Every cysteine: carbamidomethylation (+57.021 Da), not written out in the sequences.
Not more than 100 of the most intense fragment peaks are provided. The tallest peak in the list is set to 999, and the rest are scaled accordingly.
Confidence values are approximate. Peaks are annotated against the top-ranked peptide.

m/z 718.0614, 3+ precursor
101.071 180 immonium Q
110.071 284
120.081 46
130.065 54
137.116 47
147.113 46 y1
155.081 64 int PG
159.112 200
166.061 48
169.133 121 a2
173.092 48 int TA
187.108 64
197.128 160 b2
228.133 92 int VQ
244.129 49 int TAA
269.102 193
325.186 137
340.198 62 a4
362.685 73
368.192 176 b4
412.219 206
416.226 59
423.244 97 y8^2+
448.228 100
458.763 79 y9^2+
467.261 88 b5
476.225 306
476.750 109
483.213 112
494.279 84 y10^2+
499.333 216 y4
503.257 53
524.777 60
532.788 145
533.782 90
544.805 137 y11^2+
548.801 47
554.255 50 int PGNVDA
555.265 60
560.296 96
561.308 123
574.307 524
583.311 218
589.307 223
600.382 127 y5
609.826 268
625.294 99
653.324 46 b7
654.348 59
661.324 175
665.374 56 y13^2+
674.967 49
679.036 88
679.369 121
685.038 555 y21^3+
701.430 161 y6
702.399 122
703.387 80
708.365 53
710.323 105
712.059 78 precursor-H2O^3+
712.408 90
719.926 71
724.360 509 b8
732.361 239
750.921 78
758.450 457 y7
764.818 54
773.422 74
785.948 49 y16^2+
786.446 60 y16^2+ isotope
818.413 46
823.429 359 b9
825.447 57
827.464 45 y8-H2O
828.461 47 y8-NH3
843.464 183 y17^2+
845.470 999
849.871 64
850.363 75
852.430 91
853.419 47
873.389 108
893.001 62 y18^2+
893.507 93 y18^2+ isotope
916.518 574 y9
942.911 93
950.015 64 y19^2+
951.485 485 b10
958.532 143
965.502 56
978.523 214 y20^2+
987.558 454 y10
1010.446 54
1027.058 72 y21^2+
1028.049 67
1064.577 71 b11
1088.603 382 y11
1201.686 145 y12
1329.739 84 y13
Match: VPGNVDAAVQLTAASGTTPVRK, confident, 99%
Intensity explained: 49% | Protein match: Sacsin (SACS, Q9NZJ4) | Protein's organism: Homo sapiens | Measured neutral mass: 2151.162 Da | Stretches of unproven order: P19-R21

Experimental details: The biological source of the sample is Homo sapiens. Sample details: extract: whole proteome; method: triplex SILAC (light/medium/heavy), basic reversed-phase fractionation, Q Exactive; silac mix: light lenalidomide 1 uM, medium lenalidomide 10 uM, heavy DMSO; fraction: 09. Peptides were produced with trypsin as the protease. The fragmentation method was HCD.